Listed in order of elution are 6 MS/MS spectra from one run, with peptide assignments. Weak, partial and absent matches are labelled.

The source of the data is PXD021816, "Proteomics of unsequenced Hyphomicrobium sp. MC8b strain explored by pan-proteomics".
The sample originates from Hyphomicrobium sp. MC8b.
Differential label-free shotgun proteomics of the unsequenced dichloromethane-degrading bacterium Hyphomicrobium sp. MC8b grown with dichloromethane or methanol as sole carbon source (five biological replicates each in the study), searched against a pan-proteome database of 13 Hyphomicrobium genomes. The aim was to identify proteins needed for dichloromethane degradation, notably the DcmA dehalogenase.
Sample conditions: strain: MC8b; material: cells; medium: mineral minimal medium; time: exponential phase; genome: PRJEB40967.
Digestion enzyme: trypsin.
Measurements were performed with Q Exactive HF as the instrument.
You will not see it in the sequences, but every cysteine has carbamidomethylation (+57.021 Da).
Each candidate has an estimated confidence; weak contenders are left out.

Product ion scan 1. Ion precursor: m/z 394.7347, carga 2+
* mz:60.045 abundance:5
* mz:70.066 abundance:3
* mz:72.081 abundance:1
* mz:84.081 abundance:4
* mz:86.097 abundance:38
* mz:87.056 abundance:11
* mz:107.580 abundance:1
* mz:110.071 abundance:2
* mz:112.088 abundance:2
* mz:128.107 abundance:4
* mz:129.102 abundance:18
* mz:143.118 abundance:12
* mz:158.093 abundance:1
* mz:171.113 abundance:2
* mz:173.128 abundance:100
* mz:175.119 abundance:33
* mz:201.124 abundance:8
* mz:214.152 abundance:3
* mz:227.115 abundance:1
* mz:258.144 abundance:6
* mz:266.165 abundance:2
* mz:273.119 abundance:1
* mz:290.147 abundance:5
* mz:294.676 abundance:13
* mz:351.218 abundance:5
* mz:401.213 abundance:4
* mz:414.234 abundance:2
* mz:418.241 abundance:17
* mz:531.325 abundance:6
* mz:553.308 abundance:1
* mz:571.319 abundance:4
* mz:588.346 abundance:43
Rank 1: ISGIDKR (confidence 25%); or ISGLDKR (confidence 25%); or ISGIKDR (confidence 5%)
Matched peaks (best match):
* mz:60.045 abundance:5 ann:imm(S)
* mz:70.066 abundance:3 ann:unassigned
* mz:72.081 abundance:1 ann:unassigned
* mz:84.081 abundance:4 ann:imm(K-NH3)
* mz:86.097 abundance:38 ann:imm(L/I)
* mz:87.056 abundance:11 ann:unassigned
* mz:107.580 abundance:1 ann:unassigned
* mz:110.071 abundance:2 ann:unassigned
* mz:112.088 abundance:2 ann:imm(R-NH3)
* mz:128.107 abundance:4 ann:unassigned
* mz:129.102 abundance:18 ann:unassigned
* mz:143.118 abundance:12 ann:internal GI-CO
* mz:158.093 abundance:1 ann:y1-NH3
* mz:171.113 abundance:2 ann:internal GI
* mz:173.128 abundance:100 ann:a2
* mz:175.119 abundance:33 ann:y1
* mz:201.124 abundance:8 ann:b2
* mz:214.152 abundance:3 ann:unassigned
* mz:227.115 abundance:1 ann:unassigned
* mz:258.144 abundance:6 ann:b3
* mz:266.165 abundance:2 ann:y4(2+)
* mz:273.119 abundance:1 ann:unassigned
* mz:290.147 abundance:5 ann:unassigned
* mz:294.676 abundance:13 ann:y5(2+)
* mz:351.218 abundance:5 ann:unassigned
* mz:401.213 abundance:4 ann:y3-NH3
* mz:414.234 abundance:2 ann:internal GIDK
* mz:418.241 abundance:17 ann:y3
* mz:531.325 abundance:6 ann:y4
* mz:553.308 abundance:1 ann:unassigned
* mz:571.319 abundance:4 ann:y5-NH3
* mz:588.346 abundance:43 ann:y5

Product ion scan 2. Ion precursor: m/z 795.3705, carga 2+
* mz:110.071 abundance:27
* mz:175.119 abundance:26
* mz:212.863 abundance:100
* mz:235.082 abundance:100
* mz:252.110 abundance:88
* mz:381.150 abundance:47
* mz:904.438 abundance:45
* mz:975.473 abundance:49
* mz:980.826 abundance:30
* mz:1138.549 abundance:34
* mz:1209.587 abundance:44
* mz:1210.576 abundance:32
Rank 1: NHEAYAQDGTVAASR (confidence 90%)
Intensity explained: 74%
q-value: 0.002
Matched peaks:
* mz:110.071 abundance:27 ann:imm(H)
* mz:175.119 abundance:26 ann:y1
* mz:212.863 abundance:100 ann:unassigned
* mz:235.082 abundance:100 ann:b2-NH3
* mz:252.110 abundance:88 ann:b2
* mz:381.150 abundance:47 ann:b3
* mz:904.438 abundance:45 ann:y9
* mz:975.473 abundance:49 ann:y10
* mz:980.826 abundance:30 ann:unassigned
* mz:1138.549 abundance:34 ann:y11
* mz:1209.587 abundance:44 ann:y12
* mz:1210.576 abundance:32 ann:unassigned

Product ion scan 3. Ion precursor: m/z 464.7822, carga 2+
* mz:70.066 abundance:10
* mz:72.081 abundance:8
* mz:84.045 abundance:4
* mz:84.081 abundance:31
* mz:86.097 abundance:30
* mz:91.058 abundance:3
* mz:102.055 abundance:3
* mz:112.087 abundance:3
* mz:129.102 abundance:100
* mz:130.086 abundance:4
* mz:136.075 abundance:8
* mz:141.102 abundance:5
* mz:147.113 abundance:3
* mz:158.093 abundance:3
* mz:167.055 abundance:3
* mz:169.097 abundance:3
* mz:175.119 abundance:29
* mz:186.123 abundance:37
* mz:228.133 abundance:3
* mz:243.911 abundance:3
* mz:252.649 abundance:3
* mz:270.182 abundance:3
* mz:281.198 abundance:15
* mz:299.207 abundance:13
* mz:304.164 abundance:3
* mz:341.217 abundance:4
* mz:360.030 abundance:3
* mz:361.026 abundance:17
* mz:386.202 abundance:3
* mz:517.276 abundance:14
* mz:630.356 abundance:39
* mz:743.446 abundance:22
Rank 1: GKILNVER (confidence 90%)
Intensity explained: 62%
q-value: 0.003
Matched peaks:
* mz:70.066 abundance:10 ann:unassigned
* mz:72.081 abundance:8 ann:imm(V)
* mz:84.045 abundance:4 ann:imm(E-H2O)
* mz:84.081 abundance:31 ann:imm(K-NH3)
* mz:86.097 abundance:30 ann:imm(L/I)
* mz:91.058 abundance:3 ann:unassigned
* mz:102.055 abundance:3 ann:imm(E)
* mz:112.087 abundance:3 ann:imm(R-NH3)
* mz:129.102 abundance:100 ann:unassigned
* mz:130.086 abundance:4 ann:unassigned
* mz:136.075 abundance:8 ann:unassigned
* mz:141.102 abundance:5 ann:unassigned
* mz:147.113 abundance:3 ann:unassigned
* mz:158.093 abundance:3 ann:y1-NH3
* mz:167.055 abundance:3 ann:unassigned
* mz:169.097 abundance:3 ann:b2-NH3
* mz:175.119 abundance:29 ann:y1
* mz:186.123 abundance:37 ann:b2
* mz:228.133 abundance:3 ann:internal LN
* mz:243.911 abundance:3 ann:unassigned
* mz:252.649 abundance:3 ann:unassigned
* mz:270.182 abundance:3 ann:unassigned
* mz:281.198 abundance:15 ann:b3-H2O
* mz:299.207 abundance:13 ann:b3
* mz:304.164 abundance:3 ann:y2
* mz:341.217 abundance:4 ann:internal ILN
* mz:360.030 abundance:3 ann:unassigned
* mz:361.026 abundance:17 ann:unassigned
* mz:386.202 abundance:3 ann:y3-NH3
* mz:517.276 abundance:14 ann:y4
* mz:630.356 abundance:39 ann:y5
* mz:743.446 abundance:22 ann:y6

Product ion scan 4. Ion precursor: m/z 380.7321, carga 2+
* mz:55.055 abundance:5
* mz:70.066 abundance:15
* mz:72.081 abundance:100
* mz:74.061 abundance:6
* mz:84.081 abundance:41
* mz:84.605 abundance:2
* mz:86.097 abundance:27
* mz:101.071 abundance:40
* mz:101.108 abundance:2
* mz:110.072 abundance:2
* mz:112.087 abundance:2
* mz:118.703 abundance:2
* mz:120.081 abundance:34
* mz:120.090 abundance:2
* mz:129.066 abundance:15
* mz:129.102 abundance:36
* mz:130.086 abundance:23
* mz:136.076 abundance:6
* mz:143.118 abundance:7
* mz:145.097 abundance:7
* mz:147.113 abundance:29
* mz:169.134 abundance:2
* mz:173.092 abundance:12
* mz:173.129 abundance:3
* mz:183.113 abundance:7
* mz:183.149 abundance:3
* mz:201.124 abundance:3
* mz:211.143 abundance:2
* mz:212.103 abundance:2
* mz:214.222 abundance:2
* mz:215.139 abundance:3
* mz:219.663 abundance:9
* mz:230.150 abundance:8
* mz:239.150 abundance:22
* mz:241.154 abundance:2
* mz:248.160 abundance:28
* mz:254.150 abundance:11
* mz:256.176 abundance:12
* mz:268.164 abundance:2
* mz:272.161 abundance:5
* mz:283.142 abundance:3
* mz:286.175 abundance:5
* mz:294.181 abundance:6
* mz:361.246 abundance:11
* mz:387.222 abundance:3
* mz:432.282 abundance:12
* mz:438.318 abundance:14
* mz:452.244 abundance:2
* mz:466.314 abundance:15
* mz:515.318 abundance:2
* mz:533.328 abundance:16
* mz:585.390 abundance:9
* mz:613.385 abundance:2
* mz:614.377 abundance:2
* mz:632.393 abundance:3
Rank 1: GAVTALTK (confidence 95%)
Intensity explained: 71%
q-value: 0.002
Matched peaks:
* mz:55.055 abundance:5 ann:unassigned
* mz:70.066 abundance:15 ann:unassigned
* mz:72.081 abundance:100 ann:imm(V)
* mz:74.061 abundance:6 ann:imm(T)
* mz:84.081 abundance:41 ann:imm(K-NH3)
* mz:84.605 abundance:2 ann:unassigned
* mz:86.097 abundance:27 ann:imm(L/I)
* mz:101.071 abundance:40 ann:a2
* mz:101.108 abundance:2 ann:imm(K)
* mz:110.072 abundance:2 ann:unassigned
* mz:112.087 abundance:2 ann:unassigned
* mz:118.703 abundance:2 ann:unassigned
* mz:120.081 abundance:34 ann:unassigned
* mz:120.090 abundance:2 ann:unassigned
* mz:129.066 abundance:15 ann:b2
* mz:129.102 abundance:36 ann:y1-H2O
* mz:130.086 abundance:23 ann:y1-NH3
* mz:136.076 abundance:6 ann:unassigned
* mz:143.118 abundance:7 ann:unassigned
* mz:145.097 abundance:7 ann:internal TA-CO
* mz:147.113 abundance:29 ann:y1
* mz:169.134 abundance:2 ann:unassigned
* mz:173.092 abundance:12 ann:internal TA
* mz:173.129 abundance:3 ann:internal VT-CO
* mz:183.113 abundance:7 ann:internal VT-H2O
* mz:183.149 abundance:3 ann:unassigned
* mz:201.124 abundance:3 ann:internal VT
* mz:211.143 abundance:2 ann:unassigned
* mz:212.103 abundance:2 ann:unassigned
* mz:214.222 abundance:2 ann:unassigned
* mz:215.139 abundance:3 ann:internal LT
* mz:219.663 abundance:9 ann:unassigned
* mz:230.150 abundance:8 ann:y2-H2O
* mz:239.150 abundance:22 ann:unassigned
* mz:241.154 abundance:2 ann:unassigned
* mz:248.160 abundance:28 ann:y2
* mz:254.150 abundance:11 ann:internal AVT-H2O
* mz:256.176 abundance:12 ann:unassigned
* mz:268.164 abundance:2 ann:internal TAL-H2O
* mz:272.161 abundance:5 ann:internal AVT
* mz:283.142 abundance:3 ann:unassigned
* mz:286.175 abundance:5 ann:internal TAL
* mz:294.181 abundance:6 ann:unassigned
* mz:361.246 abundance:11 ann:y3
* mz:387.222 abundance:3 ann:internal TALT
* mz:432.282 abundance:12 ann:y4
* mz:438.318 abundance:14 ann:unassigned
* mz:452.244 abundance:2 ann:unassigned
* mz:466.314 abundance:15 ann:unassigned
* mz:515.318 abundance:2 ann:y5-H2O
* mz:533.328 abundance:16 ann:y5
* mz:585.390 abundance:9 ann:unassigned
* mz:613.385 abundance:2 ann:unassigned
* mz:614.377 abundance:2 ann:unassigned
* mz:632.393 abundance:3 ann:y6

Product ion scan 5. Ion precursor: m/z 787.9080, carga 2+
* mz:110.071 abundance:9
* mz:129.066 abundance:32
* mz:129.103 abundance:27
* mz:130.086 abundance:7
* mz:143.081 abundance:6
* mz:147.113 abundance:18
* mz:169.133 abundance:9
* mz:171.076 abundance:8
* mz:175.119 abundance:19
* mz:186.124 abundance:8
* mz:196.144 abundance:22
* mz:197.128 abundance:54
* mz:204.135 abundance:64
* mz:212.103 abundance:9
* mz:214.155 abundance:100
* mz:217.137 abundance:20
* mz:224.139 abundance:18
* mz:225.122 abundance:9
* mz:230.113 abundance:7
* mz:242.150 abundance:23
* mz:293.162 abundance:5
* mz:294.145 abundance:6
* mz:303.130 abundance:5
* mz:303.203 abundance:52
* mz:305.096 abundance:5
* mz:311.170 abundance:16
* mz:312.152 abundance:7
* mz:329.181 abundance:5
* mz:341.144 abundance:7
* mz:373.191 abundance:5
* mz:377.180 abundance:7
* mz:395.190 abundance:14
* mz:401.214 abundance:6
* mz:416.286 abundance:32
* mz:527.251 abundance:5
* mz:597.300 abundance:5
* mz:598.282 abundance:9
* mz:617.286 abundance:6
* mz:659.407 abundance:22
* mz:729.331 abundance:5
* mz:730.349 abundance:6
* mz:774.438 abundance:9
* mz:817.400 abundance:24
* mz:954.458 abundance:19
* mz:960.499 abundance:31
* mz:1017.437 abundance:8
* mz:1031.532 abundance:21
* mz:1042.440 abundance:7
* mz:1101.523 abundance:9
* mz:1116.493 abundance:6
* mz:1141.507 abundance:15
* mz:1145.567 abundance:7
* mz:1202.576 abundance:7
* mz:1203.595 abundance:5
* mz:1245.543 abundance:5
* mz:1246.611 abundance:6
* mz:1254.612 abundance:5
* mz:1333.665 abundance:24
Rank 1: no reliable match

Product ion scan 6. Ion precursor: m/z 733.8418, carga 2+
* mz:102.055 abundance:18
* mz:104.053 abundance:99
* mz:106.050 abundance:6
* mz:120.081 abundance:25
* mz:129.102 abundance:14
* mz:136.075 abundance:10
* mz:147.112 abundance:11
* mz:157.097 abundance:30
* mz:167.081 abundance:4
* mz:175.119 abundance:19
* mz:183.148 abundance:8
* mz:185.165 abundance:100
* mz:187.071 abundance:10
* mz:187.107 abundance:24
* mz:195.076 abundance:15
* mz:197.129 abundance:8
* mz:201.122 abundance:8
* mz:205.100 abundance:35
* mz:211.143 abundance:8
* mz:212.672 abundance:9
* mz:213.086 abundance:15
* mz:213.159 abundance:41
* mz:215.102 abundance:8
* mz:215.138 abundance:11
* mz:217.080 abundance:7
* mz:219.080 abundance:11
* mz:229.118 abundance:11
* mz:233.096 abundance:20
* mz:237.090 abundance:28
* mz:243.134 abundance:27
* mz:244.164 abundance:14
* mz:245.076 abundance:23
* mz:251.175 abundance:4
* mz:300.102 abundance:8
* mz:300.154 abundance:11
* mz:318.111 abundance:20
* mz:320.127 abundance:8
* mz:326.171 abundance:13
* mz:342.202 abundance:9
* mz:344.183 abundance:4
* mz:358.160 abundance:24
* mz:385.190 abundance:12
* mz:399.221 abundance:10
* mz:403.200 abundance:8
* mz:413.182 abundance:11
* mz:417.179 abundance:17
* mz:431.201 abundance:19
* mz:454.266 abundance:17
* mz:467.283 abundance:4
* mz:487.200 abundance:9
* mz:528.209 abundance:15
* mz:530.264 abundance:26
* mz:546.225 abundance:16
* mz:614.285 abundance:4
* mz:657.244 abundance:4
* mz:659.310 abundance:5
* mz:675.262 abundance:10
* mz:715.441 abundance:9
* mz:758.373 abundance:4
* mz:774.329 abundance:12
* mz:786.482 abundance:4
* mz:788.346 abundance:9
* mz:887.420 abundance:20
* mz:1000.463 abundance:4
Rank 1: VIEGMIDELETM[Oxidation]A (confidence 90%)
Intensity explained: 47%
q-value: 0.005
Matched peaks:
* mz:102.055 abundance:18 ann:imm(E)
* mz:104.053 abundance:99 ann:imm(M)
* mz:106.050 abundance:6 ann:unassigned
* mz:120.081 abundance:25 ann:unassigned
* mz:129.102 abundance:14 ann:unassigned
* mz:136.075 abundance:10 ann:unassigned
* mz:147.112 abundance:11 ann:unassigned
* mz:157.097 abundance:30 ann:unassigned
* mz:167.081 abundance:4 ann:unassigned
* mz:175.119 abundance:19 ann:unassigned
* mz:183.148 abundance:8 ann:unassigned
* mz:185.165 abundance:100 ann:a2
* mz:187.071 abundance:10 ann:unassigned
* mz:187.107 abundance:24 ann:unassigned
* mz:195.076 abundance:15 ann:unassigned
* mz:197.129 abundance:8 ann:unassigned
* mz:201.122 abundance:8 ann:unassigned
* mz:205.100 abundance:35 ann:unassigned
* mz:211.143 abundance:8 ann:unassigned
* mz:212.672 abundance:9 ann:unassigned
* mz:213.086 abundance:15 ann:unassigned
* mz:213.159 abundance:41 ann:b2
* mz:215.102 abundance:8 ann:unassigned
* mz:215.138 abundance:11 ann:unassigned
* mz:217.080 abundance:7 ann:unassigned
* mz:219.080 abundance:11 ann:y2-H2O
* mz:229.118 abundance:11 ann:unassigned
* mz:233.096 abundance:20 ann:unassigned
* mz:237.090 abundance:28 ann:y2
* mz:243.134 abundance:27 ann:unassigned
* mz:244.164 abundance:14 ann:unassigned
* mz:245.076 abundance:23 ann:unassigned
* mz:251.175 abundance:4 ann:unassigned
* mz:300.102 abundance:8 ann:internal EGM-H2O
* mz:300.154 abundance:11 ann:internal IEG
* mz:318.111 abundance:20 ann:internal EGM
* mz:320.127 abundance:8 ann:y3-H2O
* mz:326.171 abundance:13 ann:internal LET-H2O
* mz:342.202 abundance:9 ann:b3
* mz:344.183 abundance:4 ann:internal LET
* mz:358.160 abundance:24 ann:internal IDE
* mz:385.190 abundance:12 ann:unassigned
* mz:399.221 abundance:10 ann:b4
* mz:403.200 abundance:8 ann:unassigned
* mz:413.182 abundance:11 ann:unassigned
* mz:417.179 abundance:17 ann:internal GMID
* mz:431.201 abundance:19 ann:unassigned
* mz:454.266 abundance:17 ann:unassigned
* mz:467.283 abundance:4 ann:unassigned
* mz:487.200 abundance:9 ann:internal DELE
* mz:528.209 abundance:15 ann:unassigned
* mz:530.264 abundance:26 ann:b5
* mz:546.225 abundance:16 ann:unassigned
* mz:614.285 abundance:4 ann:unassigned
* mz:657.244 abundance:4 ann:unassigned
* mz:659.310 abundance:5 ann:unassigned
* mz:675.262 abundance:10 ann:unassigned
* mz:715.441 abundance:9 ann:unassigned
* mz:758.373 abundance:4 ann:b7
* mz:774.329 abundance:12 ann:unassigned
* mz:786.482 abundance:4 ann:unassigned
* mz:788.346 abundance:9 ann:unassigned
* mz:887.420 abundance:20 ann:b8
* mz:1000.463 abundance:4 ann:unassigned